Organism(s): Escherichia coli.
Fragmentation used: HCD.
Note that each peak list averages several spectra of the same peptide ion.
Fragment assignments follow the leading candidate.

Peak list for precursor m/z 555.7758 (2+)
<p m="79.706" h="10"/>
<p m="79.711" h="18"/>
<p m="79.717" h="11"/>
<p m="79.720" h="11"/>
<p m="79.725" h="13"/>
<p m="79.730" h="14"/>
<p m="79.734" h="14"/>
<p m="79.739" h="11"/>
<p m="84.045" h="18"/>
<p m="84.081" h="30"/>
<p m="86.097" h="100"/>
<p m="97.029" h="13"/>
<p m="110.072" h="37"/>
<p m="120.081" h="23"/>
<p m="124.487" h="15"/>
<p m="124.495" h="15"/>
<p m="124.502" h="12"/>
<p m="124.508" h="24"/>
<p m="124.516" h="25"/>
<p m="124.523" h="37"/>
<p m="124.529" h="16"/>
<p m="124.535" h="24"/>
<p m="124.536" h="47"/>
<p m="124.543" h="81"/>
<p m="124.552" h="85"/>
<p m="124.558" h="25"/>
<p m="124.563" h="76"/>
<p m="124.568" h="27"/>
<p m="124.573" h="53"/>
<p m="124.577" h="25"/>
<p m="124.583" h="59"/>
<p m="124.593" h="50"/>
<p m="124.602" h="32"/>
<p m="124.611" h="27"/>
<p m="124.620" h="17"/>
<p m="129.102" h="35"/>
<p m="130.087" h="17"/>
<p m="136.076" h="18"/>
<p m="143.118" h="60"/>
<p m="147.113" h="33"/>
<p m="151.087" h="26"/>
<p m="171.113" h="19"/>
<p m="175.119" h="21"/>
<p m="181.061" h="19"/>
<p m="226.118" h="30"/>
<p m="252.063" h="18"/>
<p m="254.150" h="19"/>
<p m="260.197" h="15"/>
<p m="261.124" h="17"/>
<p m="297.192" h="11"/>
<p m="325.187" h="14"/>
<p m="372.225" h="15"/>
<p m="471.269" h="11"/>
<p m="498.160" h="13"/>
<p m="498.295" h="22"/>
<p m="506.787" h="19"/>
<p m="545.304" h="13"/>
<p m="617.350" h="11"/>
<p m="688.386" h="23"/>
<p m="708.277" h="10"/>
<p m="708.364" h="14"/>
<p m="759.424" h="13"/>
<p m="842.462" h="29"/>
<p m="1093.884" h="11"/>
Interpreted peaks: 84.045: immonium E-H2O | 84.081: immonium K-NH3 | 86.097: immonium L/I | 129.102: y1-H2O | 130.087: y1-NH3 | 143.118: a2 | 147.113: y1 | 171.113: b2 | 254.150: b3-H3PO4 | 260.197: y2 | 325.187: b4-H3PO4 | 471.269: y9-H3PO4(2+) | 506.787: prec-H3PO4(2+) | 617.350: y5 | 688.386: y6 | 759.424: y7 | 842.462: y8-H3PO4
Sequences that fit: {"AVT[Phospho]AAVEELK": "99%"}
Modifications: phosphorylation on T3
Monoisotopic mass: 1109.5370 Da
Backbone bonds with an ion: 6 of 9
From protein: Chaperonin GroEL (groEL, P0A6F5)
Location: 123-132
Organism: Escherichia coli